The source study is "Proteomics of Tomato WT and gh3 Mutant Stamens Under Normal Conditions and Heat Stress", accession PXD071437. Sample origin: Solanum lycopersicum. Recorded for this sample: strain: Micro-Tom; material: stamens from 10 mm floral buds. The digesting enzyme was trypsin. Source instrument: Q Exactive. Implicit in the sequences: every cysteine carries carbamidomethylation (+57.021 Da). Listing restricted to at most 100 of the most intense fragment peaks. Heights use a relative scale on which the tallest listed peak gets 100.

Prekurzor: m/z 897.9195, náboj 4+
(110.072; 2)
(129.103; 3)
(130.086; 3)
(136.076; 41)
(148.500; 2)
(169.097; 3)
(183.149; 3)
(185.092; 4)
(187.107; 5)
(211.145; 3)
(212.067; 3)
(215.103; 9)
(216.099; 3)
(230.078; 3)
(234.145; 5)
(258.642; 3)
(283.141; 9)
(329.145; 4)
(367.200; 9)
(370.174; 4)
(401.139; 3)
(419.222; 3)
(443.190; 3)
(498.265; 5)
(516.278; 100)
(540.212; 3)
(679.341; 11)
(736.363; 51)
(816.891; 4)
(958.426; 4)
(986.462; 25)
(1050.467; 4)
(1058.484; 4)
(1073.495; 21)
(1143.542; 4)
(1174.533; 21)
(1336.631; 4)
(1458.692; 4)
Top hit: VDNNGGGAGGYDSYEHKPIVTPSVTSSYGYPGQSK (confidence 90%)
PTMs: none
Formula: C156H230N42O56
Monoisotopic mass: 3587.6441 Da
Share of listed intensity explained: 88%
Backbone bonds with an ion: 11 of 34
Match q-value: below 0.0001
Source protein: K Homology domain-containing protein (A0A3Q7JDH7)
Neutral mass: 3587.649 Da
Order not shown by the fragments: V1-D2, G5-V24, S27-Y28, G32-Q33, S34-K35
Fragment annotation: imm(H) (110.072); y1-18 (129.103); y1-17 (130.086); imm(Y) (136.076); int. PI-28 (183.149); int. PS (185.092); a2 (187.107); int. PI (211.145); b2 (215.103); int. QS (216.099); int. DN (230.078); y2 (234.145); y5^2 (258.642); int. PGQ (283.141); b3 (329.145); int. PGQS (370.174); int. DNNG (401.139); y4 (419.222); b4 (443.190); y5-18 (498.265); y5 (516.278); y6 (679.341); y7 (736.363); y9 (986.462); y10 (1073.495); y11 (1174.533)